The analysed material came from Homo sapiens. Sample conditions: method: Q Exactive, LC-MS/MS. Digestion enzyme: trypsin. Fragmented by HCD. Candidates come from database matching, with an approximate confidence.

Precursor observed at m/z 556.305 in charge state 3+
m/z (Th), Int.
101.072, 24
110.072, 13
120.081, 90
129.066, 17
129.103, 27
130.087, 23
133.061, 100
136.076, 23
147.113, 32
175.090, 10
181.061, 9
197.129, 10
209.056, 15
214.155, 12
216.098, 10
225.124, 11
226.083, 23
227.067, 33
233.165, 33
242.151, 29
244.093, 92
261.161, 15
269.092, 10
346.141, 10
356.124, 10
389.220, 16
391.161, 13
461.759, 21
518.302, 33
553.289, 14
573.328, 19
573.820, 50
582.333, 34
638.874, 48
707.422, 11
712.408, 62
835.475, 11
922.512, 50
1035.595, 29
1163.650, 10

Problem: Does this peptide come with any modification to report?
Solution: Modifications to report: none.

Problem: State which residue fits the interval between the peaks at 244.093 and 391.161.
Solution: The residue mass of phenylalanine (F) is 147.068, which matches the gap of 147.068.

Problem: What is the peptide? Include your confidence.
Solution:
1) DQFLQLSQYRQLK | very strong

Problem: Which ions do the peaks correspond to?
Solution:
101.072 → Imm-Q
120.081 → Imm-F
129.103 → y1-H2O
130.087 → y1-NH3
136.076 → Imm-Y
147.113 → y1
214.155 → internal-LQ-CO
216.098 → a2
226.083 → b2-H2O
227.067 → b2-NH3
233.165 → internal-FL-CO
242.151 → internal-LQ
244.093 → b2
261.161 → internal-FL
389.220 → internal-QFL
391.161 → b3
461.759 → y7^2
518.302 → y8^2
573.328 → y9-H2O^2
573.820 → y9-NH3^2
582.333 → y9^2
638.874 → y10^2
707.422 → y5
712.408 → y11^2
835.475 → y6
922.512 → y7
1035.595 → y8
1163.650 → y9

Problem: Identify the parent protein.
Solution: GDH/6PGL endoplasmic bifunctional protein (H6PD, O95479), residues 100 to 112.

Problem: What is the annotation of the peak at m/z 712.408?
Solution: It is y11^2 at m/z 712.408: the last 11 residues (FLQLSQYRQLK), charge 2+.

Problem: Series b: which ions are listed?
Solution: b2 and b3.

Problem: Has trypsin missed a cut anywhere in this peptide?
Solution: The peptide has 1, after R10.